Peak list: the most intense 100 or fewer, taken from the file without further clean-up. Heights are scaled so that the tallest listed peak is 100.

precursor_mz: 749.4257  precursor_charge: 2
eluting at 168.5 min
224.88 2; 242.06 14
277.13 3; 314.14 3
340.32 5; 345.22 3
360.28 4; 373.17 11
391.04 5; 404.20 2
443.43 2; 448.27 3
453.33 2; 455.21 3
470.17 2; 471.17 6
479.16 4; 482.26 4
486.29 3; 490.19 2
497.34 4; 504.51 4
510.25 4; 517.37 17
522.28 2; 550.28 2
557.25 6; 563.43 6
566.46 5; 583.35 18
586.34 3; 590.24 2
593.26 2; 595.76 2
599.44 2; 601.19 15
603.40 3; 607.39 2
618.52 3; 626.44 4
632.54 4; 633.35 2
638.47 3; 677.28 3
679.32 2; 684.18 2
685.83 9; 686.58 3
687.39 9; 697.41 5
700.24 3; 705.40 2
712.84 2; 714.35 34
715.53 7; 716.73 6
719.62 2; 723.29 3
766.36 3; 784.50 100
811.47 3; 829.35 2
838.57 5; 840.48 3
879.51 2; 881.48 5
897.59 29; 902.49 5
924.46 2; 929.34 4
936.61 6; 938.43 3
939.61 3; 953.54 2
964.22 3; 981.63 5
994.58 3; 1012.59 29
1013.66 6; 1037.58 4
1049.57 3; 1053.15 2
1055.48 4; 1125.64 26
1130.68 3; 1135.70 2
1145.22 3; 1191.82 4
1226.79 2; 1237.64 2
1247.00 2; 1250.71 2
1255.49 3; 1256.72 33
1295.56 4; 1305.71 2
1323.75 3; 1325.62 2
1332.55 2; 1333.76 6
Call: LQMLDLPGIIEGAK
Certainty: 99%
Runners-up: n/a
Modified residues: none | Molecular formula: C67H116N16O20S | Calculated monoisotopic mass: 1496.8273 Da | Explained intensity: 61% | Bond coverage: 8 of 13 | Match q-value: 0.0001 | Protein match: Developmentally regulated GTP-binding protein 1, putative (CGC20_28780, A0A3Q8IK74) | Location: 112-125 | Protein's organism: Leishmania donovani | Measured neutral mass: 1496.837 Da
What each peak is: 242.06 b2; 345.22 a3; 373.17 b3; 404.20 y4; 486.29 b4; 517.37 y5; 583.35 b5-H2O; 601.19 b5; 687.39 y7; 697.41 b6-NH3; 714.35 b6; 715.53 b6 isotope; 784.50 y8; 811.47 b7; 840.48 a8; 879.51 y9-H2O; 897.59 y9; 981.63 b9; 994.58 y10-H2O; 1012.59 y10; 1013.66 y10 isotope; 1125.64 y11; 1256.72 y12; 1323.75 a13; 1333.76 b13-H2O

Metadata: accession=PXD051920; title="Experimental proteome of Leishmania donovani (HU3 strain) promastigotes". The sample material stems from Leishmania donovani. Experimental condition: strain: HU3; material: promastigote cells; time: mid-logarithmic growth phase; medium: RPMI with 10% fetal bovine serum and hemin. The proteins underwent trypsin digestion. The instrument was LTQ Orbitrap Velos. The fragment scans are low resolution (about ±0.5 m/z).